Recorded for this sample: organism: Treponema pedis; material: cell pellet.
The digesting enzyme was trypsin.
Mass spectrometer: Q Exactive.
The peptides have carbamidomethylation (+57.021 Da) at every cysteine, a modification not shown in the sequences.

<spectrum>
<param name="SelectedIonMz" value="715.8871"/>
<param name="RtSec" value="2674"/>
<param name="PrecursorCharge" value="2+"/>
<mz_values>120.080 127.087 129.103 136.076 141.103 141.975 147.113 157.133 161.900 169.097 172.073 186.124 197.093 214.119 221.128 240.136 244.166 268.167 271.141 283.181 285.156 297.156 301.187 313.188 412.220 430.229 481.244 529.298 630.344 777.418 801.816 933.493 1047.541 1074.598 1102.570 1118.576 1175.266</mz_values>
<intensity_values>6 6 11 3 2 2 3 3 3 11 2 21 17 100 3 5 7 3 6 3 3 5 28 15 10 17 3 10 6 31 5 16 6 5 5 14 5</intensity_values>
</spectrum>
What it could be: {"VNVANGVFTVEGPK": 0.99}
Molecular formula: C64H103N17O20
Theoretical neutral mass: 1429.7565 Da
Share of listed intensity explained: 79%
Backbone bonds with an ion: 10 of 13
Neutral mass: 1429.760 Da
Residues the ladder does not order: V1-N2, N5-V7
Matched peaks:
| m/z | ion |
|---|---|
| 147.113 | y1+ |
| 244.166 | y2+ |
| 301.187 | y3+ |
| 430.229 | y4+ |
| 529.298 | y5+ |
| 630.344 | y6+ |
| 777.418 | y7+ |
| 1047.541 | y10+ |
| 1118.576 | y11+ |
| 214.119 | b2+ |
| 313.188 | b3+ |
| 129.103 | y1-H2O+ |
| 412.220 | y4-H2O+ |
| 197.093 | b2-NH3+ |
| 481.244 | b5-NH3+ |
| 186.124 | a2+ |
| 172.073 | internal NG |
| 271.141 | internal NGV |
| 285.156 | internal NVA |
| 120.080 | imm. F |